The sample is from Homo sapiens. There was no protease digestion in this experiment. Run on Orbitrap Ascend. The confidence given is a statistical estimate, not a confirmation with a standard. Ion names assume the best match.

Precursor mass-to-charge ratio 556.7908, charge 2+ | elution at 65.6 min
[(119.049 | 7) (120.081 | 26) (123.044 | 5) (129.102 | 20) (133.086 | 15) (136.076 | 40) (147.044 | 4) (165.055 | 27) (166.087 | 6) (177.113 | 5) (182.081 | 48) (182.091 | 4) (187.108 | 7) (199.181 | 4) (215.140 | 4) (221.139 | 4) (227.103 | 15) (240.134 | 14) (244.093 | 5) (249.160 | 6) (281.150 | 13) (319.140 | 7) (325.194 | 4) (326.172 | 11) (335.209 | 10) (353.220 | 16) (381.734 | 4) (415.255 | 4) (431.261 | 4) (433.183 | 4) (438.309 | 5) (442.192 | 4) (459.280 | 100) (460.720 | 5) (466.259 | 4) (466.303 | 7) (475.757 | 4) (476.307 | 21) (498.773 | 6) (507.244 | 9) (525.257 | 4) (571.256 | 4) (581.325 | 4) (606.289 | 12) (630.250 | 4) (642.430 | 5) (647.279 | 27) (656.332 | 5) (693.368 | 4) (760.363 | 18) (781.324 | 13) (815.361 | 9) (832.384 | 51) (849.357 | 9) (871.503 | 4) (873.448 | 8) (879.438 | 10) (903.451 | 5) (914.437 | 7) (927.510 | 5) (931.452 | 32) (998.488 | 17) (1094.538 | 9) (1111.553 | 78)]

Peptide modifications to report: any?
Yes (cyclisation to pyroglutamate on the N-terminus).

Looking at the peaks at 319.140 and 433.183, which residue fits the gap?
The separation is 114.043, consistent with asparagine (N) at residue mass 114.043.

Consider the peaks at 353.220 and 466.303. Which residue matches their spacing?
The peaks are 113.083 apart, matching leucine or isoleucine (L/I) with residue mass 113.084.

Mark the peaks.
* 182.08 = y1 +Y
* 319.14 = y2 +H
* 433.18 = y3 +N
* 647.28 = y5 +DV
* 760.36 = y6 +I
* 873.45 = y7 +L
* 240.13 = b2 +[-17.0265]-QK
* 353.22 = b3 +L
* 466.30 = b4 +I
* 581.33 = b5 +D
* 466.26 = b8 2+ +VNH
* 630.25 = y5-NH3
* 335.21 = b3-H2O
* 438.31 = a4
* 136.08 = Y immonium

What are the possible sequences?
[-17.0265]-QKLIDVNHY, 0.99
Probably mixed in: SKDQFPEVY (2+, m/z 556.77): y2 281.15, y4 507.24, b5 606.29, b7 832.38, b8 931.45